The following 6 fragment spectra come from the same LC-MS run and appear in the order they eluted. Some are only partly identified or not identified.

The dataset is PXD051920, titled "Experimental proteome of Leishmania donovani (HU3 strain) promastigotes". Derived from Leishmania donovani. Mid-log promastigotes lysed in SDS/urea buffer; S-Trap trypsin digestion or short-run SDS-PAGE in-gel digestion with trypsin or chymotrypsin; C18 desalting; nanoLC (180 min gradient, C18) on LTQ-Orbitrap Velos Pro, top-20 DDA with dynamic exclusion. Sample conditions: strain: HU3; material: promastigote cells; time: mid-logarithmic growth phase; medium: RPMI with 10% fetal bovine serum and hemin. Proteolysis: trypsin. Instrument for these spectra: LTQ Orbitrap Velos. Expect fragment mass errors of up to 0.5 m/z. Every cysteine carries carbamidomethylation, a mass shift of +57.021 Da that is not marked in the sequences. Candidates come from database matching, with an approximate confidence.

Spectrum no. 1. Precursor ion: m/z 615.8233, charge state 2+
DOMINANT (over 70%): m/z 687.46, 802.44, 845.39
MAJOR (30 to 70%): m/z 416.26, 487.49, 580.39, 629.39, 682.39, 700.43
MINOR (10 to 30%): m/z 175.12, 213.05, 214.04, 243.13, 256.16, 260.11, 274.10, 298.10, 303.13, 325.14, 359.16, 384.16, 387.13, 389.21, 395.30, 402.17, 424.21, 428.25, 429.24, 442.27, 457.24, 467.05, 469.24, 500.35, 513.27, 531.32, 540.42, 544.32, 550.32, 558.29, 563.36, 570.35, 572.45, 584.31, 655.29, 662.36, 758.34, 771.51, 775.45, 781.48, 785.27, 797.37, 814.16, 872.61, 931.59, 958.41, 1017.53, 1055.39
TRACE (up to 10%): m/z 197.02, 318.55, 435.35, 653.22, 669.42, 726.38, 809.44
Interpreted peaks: nothing assigned
Call: no reliable match

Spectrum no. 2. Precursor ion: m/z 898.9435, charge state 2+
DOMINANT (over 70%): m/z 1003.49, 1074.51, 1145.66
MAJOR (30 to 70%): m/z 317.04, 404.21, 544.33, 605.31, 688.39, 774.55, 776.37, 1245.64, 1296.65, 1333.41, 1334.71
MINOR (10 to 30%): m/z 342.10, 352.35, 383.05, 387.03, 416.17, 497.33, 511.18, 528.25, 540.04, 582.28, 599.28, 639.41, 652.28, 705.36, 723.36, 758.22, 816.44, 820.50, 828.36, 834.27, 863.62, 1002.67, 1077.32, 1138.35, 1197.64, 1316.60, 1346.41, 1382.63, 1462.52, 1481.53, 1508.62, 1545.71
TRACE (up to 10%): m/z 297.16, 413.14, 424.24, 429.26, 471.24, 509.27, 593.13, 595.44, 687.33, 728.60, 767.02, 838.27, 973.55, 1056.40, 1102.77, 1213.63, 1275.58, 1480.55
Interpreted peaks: 317.04 b3 or y3, 416.17 y4, 544.33 y5, 652.28 b6, 705.36 b7-H2O, 723.36 b7, 774.55 y7, 776.37 b8-H2O, 1003.49 y9, 1074.51 y10, 1145.66 y11, 1316.60 y13-NH3, 1333.41 y13, 1462.52 b14-H2O, 1480.55 b14 or y14
Call: SQTFSTAADNQ[+0.9840]TQVGIK, likely; else SQTFSTAADNQTQ[+0.9840]VGIK, unlikely; else SQTFSTAADN[+0.9840]QTQVGIK, unlikely

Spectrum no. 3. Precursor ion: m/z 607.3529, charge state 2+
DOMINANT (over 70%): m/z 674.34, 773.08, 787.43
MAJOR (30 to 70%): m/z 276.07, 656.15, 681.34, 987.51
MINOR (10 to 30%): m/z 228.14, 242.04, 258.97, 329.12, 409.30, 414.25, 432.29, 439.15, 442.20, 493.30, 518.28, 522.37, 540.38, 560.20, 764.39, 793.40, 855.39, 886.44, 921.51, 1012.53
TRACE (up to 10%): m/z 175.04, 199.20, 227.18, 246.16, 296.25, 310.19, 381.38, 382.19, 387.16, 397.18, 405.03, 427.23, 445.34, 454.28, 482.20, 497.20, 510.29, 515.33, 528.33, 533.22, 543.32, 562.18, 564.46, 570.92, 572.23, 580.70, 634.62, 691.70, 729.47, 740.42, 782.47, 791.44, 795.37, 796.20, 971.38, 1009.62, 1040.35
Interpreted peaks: 175.04 y1, 199.20 a2, 227.18 b2, 310.19 b3-H2O, 409.30 b4-H2O, 414.25 y3-H2O, 427.23 b4, 432.29 y3, 522.37 b5-H2O, 540.38 b5, 543.32 y4-NH3, 560.20 y4, 674.34 y5, 764.39 b7-H2O, 782.47 b7, 787.43 y6, 886.44 y7, 987.51 y8
Call: ILTVLNQNE[+14.0157]R, probable
Chemical formula: C52H92N16O17
Bond coverage: 7 of 9

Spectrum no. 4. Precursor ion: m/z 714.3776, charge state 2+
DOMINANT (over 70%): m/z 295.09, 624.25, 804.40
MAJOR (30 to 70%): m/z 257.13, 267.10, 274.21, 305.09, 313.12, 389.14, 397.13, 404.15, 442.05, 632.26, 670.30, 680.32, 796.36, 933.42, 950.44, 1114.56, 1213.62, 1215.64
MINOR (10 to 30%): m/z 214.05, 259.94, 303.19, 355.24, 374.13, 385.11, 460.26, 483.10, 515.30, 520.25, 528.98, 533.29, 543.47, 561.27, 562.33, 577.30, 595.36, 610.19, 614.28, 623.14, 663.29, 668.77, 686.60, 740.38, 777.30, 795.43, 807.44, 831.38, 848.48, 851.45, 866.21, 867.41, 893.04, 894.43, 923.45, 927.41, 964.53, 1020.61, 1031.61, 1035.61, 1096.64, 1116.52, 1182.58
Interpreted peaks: 214.05 b2, 274.21 y2, 295.09 b3-H2O, 313.12 b3, 389.14 y3, 460.26 y4, 561.27 y5, 595.36 a5, 614.28 y6-H2O, 623.14 b5, 632.26 y6, 777.30 b7-H2O, 795.43 b7, 804.40 y8, 848.48 b8-H2O, 866.21 b8, 1114.56 y10, 1213.62 y11
Call: NVVYFTAATADVR isolated at M+1, confident
Chemical formula: C64H99N17O20
Bond coverage: 8 of 12

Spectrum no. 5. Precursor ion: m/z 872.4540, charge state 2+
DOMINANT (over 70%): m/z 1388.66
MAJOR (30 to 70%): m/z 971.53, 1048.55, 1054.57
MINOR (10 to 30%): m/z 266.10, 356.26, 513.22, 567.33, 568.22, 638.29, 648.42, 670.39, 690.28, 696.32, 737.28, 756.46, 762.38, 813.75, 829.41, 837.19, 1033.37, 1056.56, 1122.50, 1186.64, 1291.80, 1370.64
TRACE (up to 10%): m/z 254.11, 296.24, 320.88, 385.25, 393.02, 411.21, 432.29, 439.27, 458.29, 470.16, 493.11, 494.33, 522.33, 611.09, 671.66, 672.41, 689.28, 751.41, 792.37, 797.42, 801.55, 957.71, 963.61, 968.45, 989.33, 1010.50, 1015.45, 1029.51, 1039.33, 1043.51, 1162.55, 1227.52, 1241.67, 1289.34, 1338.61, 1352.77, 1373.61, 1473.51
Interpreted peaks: 356.26 b3, 494.33 y4, 696.32 b6, 751.41 y13++, 1048.55 y9, 1162.55 y10, 1291.80 y11, 1370.64 y12-H2O, 1388.66 y12
Call: NQLPQ[+0.9840]NPENTIYAIK, likely; else NQLPQN[+0.9840]PENTIYAIK, unlikely

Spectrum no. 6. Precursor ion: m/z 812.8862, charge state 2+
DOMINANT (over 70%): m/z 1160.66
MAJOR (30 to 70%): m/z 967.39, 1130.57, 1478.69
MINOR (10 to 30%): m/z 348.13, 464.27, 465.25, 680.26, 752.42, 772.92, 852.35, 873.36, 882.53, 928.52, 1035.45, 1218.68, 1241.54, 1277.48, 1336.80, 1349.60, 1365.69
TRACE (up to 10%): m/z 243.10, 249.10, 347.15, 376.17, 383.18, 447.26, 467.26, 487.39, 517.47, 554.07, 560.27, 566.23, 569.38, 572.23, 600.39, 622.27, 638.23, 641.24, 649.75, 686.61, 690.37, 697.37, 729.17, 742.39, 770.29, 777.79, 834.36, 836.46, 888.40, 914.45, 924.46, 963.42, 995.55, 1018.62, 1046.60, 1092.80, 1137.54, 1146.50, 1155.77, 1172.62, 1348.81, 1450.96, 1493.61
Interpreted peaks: 249.10 a2, 348.13 b3, 467.26 a4, 560.27 y5, 641.24 b5-NH3, 834.36 y7-H2O, 852.35 y7, 967.39 y8, 1130.57 y9, 1277.48 y10, 1478.69 b12, 1493.61 y12-H2O
Call: IYAFYDYENE[+14.0157]GVK, likely; else IYAFYDYE[+14.0157]NEGVK, unlikely